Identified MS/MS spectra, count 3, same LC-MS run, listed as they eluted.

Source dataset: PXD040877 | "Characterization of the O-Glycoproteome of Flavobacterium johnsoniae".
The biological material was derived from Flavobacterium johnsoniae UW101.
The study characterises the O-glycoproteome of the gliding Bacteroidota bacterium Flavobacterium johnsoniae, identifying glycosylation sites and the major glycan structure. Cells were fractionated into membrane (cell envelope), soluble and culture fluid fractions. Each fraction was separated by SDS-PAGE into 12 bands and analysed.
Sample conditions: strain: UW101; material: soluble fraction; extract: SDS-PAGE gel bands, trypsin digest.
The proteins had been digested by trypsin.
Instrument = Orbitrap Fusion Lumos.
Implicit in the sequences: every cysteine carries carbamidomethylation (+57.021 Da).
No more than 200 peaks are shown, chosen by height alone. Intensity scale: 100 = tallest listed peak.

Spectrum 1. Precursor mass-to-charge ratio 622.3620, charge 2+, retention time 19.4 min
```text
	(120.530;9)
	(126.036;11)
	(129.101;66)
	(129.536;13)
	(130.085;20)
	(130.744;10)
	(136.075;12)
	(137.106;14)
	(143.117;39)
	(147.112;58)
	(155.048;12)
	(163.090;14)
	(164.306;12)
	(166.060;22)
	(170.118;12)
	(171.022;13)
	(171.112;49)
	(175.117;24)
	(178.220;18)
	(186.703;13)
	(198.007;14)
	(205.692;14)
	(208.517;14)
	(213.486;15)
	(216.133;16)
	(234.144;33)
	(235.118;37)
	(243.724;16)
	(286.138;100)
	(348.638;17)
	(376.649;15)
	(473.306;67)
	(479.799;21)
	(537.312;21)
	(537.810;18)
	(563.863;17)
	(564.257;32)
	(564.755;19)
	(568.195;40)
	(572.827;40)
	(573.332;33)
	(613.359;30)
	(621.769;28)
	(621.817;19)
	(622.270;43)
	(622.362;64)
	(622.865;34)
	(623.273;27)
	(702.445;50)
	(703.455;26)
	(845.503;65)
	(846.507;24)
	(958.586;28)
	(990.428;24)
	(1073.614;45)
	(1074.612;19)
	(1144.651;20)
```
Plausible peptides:
1) VADLE(+14.02)TKPTKK	0.90
Mass error: -7.2 ppm
Matched intensity: 59%
Species: Flavobacterium johnsoniae
Peak identities:
ion	m/z
b3	286.138
y4	473.306
y1-H2O	129.101
y7	845.503
prec^2	622.362
y1	147.112
y6	702.445
b2	171.112
y9	1073.614
y10^2	572.827
a2	143.117
prec^2 isotope	622.865
y10^2 isotope	573.332
prec-H2O^2	613.359
y8	958.586
y6 isotope	703.455
y7 isotope	846.507
y8^2	479.799
y9^2	537.312
y1-NH3	130.085
y10	1144.651
y9 isotope	1074.612
y9^2 isotope	537.810

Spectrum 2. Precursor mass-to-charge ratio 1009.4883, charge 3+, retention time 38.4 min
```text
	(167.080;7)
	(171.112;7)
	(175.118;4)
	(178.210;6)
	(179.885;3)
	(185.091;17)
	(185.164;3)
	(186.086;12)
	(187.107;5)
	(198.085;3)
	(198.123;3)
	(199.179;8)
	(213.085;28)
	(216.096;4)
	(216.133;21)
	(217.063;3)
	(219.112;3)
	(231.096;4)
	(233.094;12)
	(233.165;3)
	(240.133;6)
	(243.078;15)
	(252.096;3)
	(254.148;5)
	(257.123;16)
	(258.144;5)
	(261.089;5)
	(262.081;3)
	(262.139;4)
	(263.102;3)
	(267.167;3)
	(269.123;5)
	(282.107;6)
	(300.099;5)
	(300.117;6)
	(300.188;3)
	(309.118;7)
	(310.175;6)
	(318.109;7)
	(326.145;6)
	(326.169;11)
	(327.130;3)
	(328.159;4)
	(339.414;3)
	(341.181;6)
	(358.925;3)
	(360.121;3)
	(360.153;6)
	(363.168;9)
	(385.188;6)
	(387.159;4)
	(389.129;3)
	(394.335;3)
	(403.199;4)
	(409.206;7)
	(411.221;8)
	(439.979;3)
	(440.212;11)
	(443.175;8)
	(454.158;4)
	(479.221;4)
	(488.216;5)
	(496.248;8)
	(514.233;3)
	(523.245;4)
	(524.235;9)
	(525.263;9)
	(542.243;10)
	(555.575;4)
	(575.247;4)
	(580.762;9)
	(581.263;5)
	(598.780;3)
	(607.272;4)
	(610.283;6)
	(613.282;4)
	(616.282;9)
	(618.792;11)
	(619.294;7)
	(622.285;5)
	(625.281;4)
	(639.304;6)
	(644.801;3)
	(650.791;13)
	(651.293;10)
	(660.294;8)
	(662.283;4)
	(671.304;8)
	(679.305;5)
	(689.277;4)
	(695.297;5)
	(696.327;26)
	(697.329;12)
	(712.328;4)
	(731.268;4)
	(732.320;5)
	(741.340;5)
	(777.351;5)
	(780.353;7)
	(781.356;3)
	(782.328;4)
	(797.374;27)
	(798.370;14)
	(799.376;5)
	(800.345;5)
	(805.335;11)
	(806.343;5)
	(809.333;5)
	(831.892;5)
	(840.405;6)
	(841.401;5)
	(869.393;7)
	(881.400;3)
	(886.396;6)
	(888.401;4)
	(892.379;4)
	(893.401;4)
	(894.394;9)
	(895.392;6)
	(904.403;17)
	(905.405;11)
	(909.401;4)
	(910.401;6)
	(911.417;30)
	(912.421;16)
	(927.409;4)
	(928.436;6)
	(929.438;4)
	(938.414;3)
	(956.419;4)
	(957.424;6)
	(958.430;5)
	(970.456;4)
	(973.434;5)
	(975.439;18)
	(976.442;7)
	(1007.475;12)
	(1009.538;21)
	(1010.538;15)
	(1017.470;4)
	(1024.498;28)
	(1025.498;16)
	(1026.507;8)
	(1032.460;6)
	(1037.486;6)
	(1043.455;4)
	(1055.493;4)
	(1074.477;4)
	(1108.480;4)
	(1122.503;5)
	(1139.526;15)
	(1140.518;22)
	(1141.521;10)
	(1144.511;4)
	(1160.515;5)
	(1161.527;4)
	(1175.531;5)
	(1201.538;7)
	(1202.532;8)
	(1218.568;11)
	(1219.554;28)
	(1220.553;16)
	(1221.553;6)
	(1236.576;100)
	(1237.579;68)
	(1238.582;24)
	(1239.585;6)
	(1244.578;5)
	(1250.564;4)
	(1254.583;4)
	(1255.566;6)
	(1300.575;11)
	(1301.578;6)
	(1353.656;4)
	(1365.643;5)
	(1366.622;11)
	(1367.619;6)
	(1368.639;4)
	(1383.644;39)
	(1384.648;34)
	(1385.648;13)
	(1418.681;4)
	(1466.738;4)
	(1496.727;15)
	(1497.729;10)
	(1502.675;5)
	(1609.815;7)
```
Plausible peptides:
1) SKM(+15.99)PDSE(+14.02)VAGQASVLIFPDLNTGNNTYK	0.85
2) another sequence or form	0.15
Mass error: -9.0 ppm
Matched intensity: 69%
Species: Flavobacterium johnsoniae
Peak identities:
ion	m/z
y11	1236.576
y11 isotope	1237.579
y12	1383.644
y12 isotope	1384.648
y8	911.417
internal-PD	213.085
y11-NH3	1219.554
y9	1024.498
y7	797.374
y6	696.327
y11 2nd isotope	1238.582
b2	216.133
b9	975.439
b8	904.403
internal-PD-CO	185.091
y8 isotope	912.421
y9 isotope	1025.498
y11-NH3 isotope	1220.553
internal-AGQ	257.123
y10	1139.526
y13	1496.727
y12 2nd isotope	1385.648
b13-H2O^2	650.791
internal-GQ	186.086
y6 isotope	697.329
y9-NH3	1007.475
internal-PDL	326.169
y11^2	618.792
y12-NH3	1366.622
b8 isotope	905.405
b13-H2O	1300.575
y11-H2O	1218.568
internal-PDLN	440.212
b7	805.335
internal-PDSE(+14.02)V	542.243
b13-H2O^2 isotope	651.293
y13 isotope	1497.729
b11^2	580.762
b12^2	616.282
y8-NH3	894.394
y4	525.263
b3	363.168
internal-PDSE(+14.02)	443.175
y9 2nd isotope	1026.507
y3	411.221
y11^2 isotope	619.294
y7-NH3	780.353
internal-VA	171.112
b9 isotope	976.442
y14	1609.815
y5	639.304
y11-NH3^2	610.283
b8-CH4SO	840.405
y2	310.175
b8-H2O	886.396
b10	1032.460
internal-PDS	300.117
b13-H2O isotope	1301.578
y12-NH3 isotope	1367.619
y11 3rd isotope	1239.585
b9-H2O	957.424
y11-NH3 2nd isotope	1221.553
y8-NH3 isotope	895.392
internal-ASV-H2O	240.133
internal-FPD	360.153
internal-PDS-H2O	282.107
y5-NH3	622.285
b7-CH4SO	741.340
y12-H2O	1365.643
y6-NH3	679.305
y10-NH3	1122.503
internal-KM(+15.99)PD	488.216
b11^2 isotope	581.263
b9-H2O isotope	958.430
internal-SV	187.107
b7 isotope	806.343
b11	1160.515
internal-ASV	258.144
b11 isotope	1161.527
b15-CH4SO	1466.738
b13-CH4SO	1254.583
b9-H2O^2	479.221
b5	575.247
b12-H2O^2	607.272
internal-SE(+14.02)	231.096
internal-NT	216.096
internal-PDSE(+14.02)VA	613.282
b6	662.283
b14-CH4SO	1353.656
internal-NTGN	387.159
internal-AGQA	328.159
y8-H2O	893.401
y7-NH3 isotope	781.356
internal-M(+15.99)PD	360.121
internal-SVL	300.188
b2-H2O	198.123
internal-NT-H2O	198.085

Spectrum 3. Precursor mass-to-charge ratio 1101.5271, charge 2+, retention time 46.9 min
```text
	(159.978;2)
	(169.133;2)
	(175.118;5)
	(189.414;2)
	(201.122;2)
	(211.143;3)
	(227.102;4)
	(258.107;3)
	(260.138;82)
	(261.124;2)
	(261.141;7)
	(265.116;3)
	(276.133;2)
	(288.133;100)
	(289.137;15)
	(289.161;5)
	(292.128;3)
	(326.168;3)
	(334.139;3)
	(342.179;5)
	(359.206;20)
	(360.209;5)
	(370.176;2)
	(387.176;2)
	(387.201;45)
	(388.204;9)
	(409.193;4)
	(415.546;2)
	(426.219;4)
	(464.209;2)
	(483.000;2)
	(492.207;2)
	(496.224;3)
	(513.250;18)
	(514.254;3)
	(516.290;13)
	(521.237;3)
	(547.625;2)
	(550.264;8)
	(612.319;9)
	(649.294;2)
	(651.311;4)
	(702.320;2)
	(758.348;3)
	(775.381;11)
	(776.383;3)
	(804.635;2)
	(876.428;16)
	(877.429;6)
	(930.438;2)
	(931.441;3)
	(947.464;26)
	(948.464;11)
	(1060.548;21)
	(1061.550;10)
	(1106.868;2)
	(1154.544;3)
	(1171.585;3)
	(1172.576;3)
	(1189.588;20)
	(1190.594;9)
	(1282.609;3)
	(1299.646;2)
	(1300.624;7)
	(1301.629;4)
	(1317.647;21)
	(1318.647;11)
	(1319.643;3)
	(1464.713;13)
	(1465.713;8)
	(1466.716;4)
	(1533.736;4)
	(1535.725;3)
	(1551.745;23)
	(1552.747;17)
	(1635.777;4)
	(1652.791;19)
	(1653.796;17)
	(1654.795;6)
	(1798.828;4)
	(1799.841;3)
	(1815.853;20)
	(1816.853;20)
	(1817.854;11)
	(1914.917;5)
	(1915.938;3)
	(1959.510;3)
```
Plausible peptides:
1) (+26.02)-NFVYTSFQELATYVSHNR	0.90
Mass error: -6.6 ppm
Matched intensity: 90%
Species: Flavobacterium johnsoniae
Peak identities:
ion	m/z
b2	288.133
a2	260.138
b3	387.201
y8	947.464
y13	1551.745
y11	1317.647
y9	1060.548
a3	359.206
y15	1815.853
y15 isotope	1816.853
y10	1189.588
y14	1652.791
y4	513.250
y14 isotope	1653.796
y13 isotope	1552.747
y7	876.428
b2 isotope	289.137
y12	1464.713
y6	775.381
y11 isotope	1318.647
y8 isotope	948.464
y15 2nd isotope	1817.854
y9 isotope	1061.550
b3 isotope	388.204
y10 isotope	1190.594
y5	612.319
b4	550.264
y12 isotope	1465.713
a2 isotope	261.141
y11-NH3	1300.624
y14 2nd isotope	1654.795
y7 isotope	877.429
y16	1914.917
y1	175.118
y2	289.161
a3 isotope	360.209
y14-NH3	1635.777
y3	426.219
y12 2nd isotope	1466.716
y3-NH3	409.193
y15-NH3	1798.828
y13-H2O	1533.736
b5	651.311
y11-NH3 isotope	1301.629
y6 isotope	776.383
y15-NH3 isotope	1799.841
y10-H2O	1171.585
internal-QE	258.107
y4-NH3	496.224
y11 2nd isotope	1319.643
y8-NH3 isotope	931.441
y4 isotope	514.254
internal-YT	265.116
y6-NH3	758.348
y8-NH3	930.438
y11-H2O	1299.646
internal-FQ	276.133
internal-TSFQ	464.209
internal-SFQE	492.207
b3-NH3	370.176